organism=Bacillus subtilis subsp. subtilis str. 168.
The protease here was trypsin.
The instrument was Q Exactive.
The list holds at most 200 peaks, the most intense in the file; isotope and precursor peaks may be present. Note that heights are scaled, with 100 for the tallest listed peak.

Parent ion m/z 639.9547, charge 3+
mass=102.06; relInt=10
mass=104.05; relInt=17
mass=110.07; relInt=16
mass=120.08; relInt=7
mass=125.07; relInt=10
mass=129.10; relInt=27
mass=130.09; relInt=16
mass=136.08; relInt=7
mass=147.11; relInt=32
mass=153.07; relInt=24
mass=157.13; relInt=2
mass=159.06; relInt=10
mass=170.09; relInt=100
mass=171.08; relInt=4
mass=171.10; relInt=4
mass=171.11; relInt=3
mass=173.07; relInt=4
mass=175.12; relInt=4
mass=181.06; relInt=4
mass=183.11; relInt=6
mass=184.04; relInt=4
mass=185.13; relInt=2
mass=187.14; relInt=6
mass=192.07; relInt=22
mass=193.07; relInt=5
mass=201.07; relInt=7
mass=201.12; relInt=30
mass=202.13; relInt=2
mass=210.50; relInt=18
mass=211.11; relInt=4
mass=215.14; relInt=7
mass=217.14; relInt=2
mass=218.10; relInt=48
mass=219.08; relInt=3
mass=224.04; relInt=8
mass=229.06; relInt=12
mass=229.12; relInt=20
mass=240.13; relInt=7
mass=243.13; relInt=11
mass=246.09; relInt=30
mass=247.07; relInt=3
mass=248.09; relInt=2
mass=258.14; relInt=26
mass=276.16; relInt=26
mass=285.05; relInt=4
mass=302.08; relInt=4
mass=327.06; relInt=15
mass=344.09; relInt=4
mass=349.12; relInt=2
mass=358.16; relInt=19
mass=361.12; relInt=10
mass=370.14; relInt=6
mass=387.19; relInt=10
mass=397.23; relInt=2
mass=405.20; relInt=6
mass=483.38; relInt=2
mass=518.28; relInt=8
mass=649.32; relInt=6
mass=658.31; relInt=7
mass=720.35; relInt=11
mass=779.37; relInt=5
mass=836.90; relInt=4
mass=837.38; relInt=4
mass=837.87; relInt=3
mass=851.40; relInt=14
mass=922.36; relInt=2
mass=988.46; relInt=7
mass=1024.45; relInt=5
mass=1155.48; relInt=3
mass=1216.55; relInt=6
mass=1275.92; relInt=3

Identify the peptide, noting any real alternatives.
- NMDLEVNNHMAMLEEK	99%

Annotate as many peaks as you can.
y1 = 147.11; y2 = 276.16; y3 = 405.20; y4 = 518.28; y5 = 649.32; y6 = 720.35; y7 = 851.40; y8 = 988.46; y10 = 1216.55; y11++ = 658.31; y13++ = 779.37; y14++ = 836.90; b2 = 246.09; b3 = 361.12; y1-H2O = 129.10; y1-NH3 = 130.09; y2-H2O = 258.14; y3-H2O = 387.19; b2-NH3 = 229.06; b3-NH3 = 344.09; a2 = 218.10; int. DL-CO = 201.12; int. LE-CO = 215.14; int. MD-CO = 219.08; int. DL = 229.12; int. LE = 243.13; int. MD = 247.07; int. DLE = 358.16; imm. E = 102.06; imm. M = 104.05; imm. H = 110.07; int. DL-CO M+1 = 202.13

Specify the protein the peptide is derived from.
Translation initiation factor IF-2 (infB, P17889), residues 26 to 41.

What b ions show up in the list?
b2 and b3.

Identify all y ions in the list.
y1, y2, y3, y4, y5, y6, y7, y8, y10, y11, y13 and y14.

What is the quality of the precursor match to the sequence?
The expected m/z is 639.9550, making the error -0.4 ppm.